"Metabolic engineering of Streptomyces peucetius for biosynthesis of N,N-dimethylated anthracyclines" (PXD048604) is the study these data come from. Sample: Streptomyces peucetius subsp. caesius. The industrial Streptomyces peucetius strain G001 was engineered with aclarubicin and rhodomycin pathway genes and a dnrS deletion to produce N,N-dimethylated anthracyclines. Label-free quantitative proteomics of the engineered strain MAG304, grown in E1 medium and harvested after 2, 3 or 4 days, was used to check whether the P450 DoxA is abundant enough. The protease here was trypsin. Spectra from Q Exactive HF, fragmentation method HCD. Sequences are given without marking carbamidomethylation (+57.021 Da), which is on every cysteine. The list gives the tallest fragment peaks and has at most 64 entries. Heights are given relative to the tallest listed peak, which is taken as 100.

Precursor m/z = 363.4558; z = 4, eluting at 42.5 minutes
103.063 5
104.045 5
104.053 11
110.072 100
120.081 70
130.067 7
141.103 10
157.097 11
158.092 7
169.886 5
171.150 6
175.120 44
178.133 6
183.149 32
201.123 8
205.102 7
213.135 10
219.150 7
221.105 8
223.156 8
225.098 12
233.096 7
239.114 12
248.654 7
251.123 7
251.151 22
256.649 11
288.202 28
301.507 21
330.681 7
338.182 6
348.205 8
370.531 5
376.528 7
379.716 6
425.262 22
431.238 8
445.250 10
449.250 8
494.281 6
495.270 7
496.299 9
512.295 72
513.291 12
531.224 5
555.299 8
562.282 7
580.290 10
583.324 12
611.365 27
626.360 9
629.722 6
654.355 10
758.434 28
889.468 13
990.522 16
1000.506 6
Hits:
1. LPLHTMFVSHLR | confident
PTMs: none; Elemental formula: C67H107N19O15S; Monoisotopic mass: 1449.7915 Da; Explained intensity: 74%; Protein match: Alanine racemase (OGH68_18520, A0ABY6IC14); Protein positions: 173-184; Observed mass: 1449.794 Da
Peak identities: 175.120 -> y1 | 288.202 -> y2 | 425.262 -> y3 | 213.135 -> y3^2 | 512.295 -> y4 | 256.649 -> y4^2 | 611.365 -> y5 | 758.434 -> y6 | 379.716 -> y6^2 | 889.468 -> y7 | 990.522 -> y8 | 376.528 -> y9^3 | 158.092 -> y1-NH3 | 494.281 -> y4-H2O | 495.270 -> y4-NH3 | 338.182 -> b6-H2O^2 | 183.149 -> a2 | 205.102 -> TM-CO internal | 221.105 -> HT-H2O internal | 223.156 -> LH-CO internal | 225.098 -> SH internal | 233.096 -> TM internal | 239.114 -> HT internal | 251.151 -> LH internal | 348.205 -> PLH internal | 449.250 -> PLHT internal | 580.290 -> PLHTM internal | 104.053 -> imm. M | 110.072 -> imm. H | 120.081 -> imm. F